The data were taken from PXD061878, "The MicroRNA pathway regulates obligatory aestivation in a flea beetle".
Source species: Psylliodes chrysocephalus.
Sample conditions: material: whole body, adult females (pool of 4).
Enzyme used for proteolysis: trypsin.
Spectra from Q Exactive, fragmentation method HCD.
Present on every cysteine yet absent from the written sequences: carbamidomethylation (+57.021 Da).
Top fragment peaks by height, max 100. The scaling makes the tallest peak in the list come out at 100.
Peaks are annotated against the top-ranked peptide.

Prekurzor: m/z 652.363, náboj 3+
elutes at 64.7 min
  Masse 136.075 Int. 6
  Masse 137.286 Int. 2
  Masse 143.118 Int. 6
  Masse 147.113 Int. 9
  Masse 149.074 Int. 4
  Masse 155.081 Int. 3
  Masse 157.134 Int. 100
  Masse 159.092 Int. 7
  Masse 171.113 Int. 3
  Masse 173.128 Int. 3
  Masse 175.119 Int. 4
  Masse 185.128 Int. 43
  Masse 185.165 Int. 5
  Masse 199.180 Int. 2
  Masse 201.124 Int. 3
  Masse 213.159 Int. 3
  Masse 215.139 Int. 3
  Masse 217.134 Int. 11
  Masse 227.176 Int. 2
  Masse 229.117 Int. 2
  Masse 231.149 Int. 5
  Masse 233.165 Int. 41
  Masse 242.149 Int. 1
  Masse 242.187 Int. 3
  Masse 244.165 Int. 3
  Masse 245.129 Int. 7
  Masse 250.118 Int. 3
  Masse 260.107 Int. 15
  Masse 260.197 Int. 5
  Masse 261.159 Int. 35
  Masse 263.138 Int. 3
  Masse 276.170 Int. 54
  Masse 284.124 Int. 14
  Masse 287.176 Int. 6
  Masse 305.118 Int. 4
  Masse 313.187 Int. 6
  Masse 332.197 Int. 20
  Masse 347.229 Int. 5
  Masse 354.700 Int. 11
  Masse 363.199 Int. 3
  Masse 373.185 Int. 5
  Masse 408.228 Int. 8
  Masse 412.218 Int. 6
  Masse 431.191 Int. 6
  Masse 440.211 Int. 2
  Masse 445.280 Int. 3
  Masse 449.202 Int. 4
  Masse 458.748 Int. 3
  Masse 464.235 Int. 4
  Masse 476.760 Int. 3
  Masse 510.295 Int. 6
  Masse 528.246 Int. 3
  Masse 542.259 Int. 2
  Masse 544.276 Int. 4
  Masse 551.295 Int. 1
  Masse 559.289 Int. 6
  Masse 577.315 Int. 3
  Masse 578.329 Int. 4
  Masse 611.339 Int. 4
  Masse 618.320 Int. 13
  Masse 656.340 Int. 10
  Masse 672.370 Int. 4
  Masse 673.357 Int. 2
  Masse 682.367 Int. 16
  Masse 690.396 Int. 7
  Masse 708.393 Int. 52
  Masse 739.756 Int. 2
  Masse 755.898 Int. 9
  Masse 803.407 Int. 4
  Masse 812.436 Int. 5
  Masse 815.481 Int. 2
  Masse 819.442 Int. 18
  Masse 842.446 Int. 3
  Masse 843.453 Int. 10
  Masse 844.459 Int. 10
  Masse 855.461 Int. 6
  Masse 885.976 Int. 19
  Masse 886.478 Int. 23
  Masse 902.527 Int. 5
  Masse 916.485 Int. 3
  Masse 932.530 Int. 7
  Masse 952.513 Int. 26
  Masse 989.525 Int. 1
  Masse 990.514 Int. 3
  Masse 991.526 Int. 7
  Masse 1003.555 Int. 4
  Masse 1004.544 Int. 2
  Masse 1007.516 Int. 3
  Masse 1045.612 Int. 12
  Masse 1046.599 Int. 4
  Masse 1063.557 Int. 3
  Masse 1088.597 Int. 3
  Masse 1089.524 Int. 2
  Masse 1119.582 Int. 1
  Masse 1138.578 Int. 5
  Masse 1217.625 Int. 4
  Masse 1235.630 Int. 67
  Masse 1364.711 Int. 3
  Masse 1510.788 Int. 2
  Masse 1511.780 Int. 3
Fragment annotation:
- Y immonium, 136.08
- y1, 147.11
- int. PG, 155.08
- a2, 157.13
- int. SI-CO, 173.13
- b2, 185.13
- int. SI, 201.12
- int. PF-CO, 217.13
- int. IF-CO, 233.17
- y2-H2O, 242.19
- int. PF, 245.13
- y2, 260.20
- int. IF, 261.16
- int. FK, 276.17
- int. PGE, 284.12
- b3, 332.20
- y3, 347.23
- y6^2+, 354.70
- int. FIF, 408.23
- int. KPGE, 412.22
- int. GEPF, 431.19
- b4, 445.28
- int. PTYS, 449.20
- y8^2+, 476.76
- y4, 510.30
- int. PGEPF, 528.25
- y5, 611.34
- y11^2+, 618.32
- y12-H2O^2+, 673.36
- y12^2+, 682.37
- y6, 708.39
- y13^2+, 755.90
- y14^2+, 812.44
- y7, 855.46
- y15^2+, 885.98
- y15^2+ M+1, 886.48
- y8, 952.51
- b9, 1003.56
- y10, 1138.58
- y11-H2O, 1217.63
- y11, 1235.63
- y13, 1510.79
Peptide call: AIFIFKPGEPFPTYSIK
Estimated confidence: 99%
Modified residues: none; Formula: C98H143N19O23; Share of listed intensity explained: 72%; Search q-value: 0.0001; Protein's organism: Psylliodes chrysocephalus; Precursor neutral mass: 1954.067 Da